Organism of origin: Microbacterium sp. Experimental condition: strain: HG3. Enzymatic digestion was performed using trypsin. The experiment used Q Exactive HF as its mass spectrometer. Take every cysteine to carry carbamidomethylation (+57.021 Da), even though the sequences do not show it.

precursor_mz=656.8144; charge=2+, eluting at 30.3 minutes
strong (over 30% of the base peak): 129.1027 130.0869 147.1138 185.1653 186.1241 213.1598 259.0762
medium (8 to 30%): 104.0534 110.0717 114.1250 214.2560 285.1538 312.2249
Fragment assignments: 147.11 (y1 +K); 259.08 (b2 +[-17.0265]-QM[+15.9949]); 129.10 (y1-H2O); 130.09 (y1-NH3); 104.05 (Imm-M); 110.07 (Imm-H)
Best candidate: [-17.0265]-QM[+15.9949]LEAHIESGAK
Match probability: 60%
Observed mass: 1311.614 Da